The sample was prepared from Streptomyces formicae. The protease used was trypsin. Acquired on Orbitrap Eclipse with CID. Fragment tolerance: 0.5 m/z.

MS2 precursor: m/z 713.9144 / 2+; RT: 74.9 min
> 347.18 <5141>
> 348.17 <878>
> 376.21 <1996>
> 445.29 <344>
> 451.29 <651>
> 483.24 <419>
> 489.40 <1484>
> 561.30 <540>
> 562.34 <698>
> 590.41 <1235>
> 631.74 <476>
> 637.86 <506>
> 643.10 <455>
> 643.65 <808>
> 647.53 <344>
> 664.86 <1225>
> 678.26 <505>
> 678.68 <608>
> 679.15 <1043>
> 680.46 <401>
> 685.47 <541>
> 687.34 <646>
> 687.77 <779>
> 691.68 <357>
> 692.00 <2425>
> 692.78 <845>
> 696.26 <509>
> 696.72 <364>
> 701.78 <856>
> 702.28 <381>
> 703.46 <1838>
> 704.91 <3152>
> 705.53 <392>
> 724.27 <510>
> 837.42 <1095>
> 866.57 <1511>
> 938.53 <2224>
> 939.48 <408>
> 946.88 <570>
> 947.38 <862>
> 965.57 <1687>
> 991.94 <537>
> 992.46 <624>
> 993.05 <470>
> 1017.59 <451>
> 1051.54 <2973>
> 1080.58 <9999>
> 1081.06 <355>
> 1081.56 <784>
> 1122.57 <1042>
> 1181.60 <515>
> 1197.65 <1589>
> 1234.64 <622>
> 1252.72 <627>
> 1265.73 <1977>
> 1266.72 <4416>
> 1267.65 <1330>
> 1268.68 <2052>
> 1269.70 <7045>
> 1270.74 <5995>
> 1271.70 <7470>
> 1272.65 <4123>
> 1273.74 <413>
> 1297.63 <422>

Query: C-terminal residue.
Arginine [R].

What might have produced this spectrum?
[TMTpro]-ALTLYVDTAR (99%)

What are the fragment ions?
1080.58 (b7), 347.18 (y3), 704.91 (p-H2O++), 1051.54 (y9), 938.53 (y8), 376.21 (b1), 703.46 (b4), 965.57 (b6), 866.57 (b5), 489.40 (b2), 590.41 (b3), 837.42 (y7), 562.34 (a3), 1252.72 (b9), 1234.64 (b9-H2O), 685.47 (b4-H2O), 561.30 (y5), 1181.60 (b8), 724.27 (y6), 939.48 (y8 isotope)

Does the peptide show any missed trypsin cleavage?
No.

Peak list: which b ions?
b1, b2, b3, b4, b5, b6, b7, b8 and b9.

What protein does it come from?
Alanine racemase N-terminal domain-containing protein (KY5_4040, A0A291QBW1), residues 2 to 11.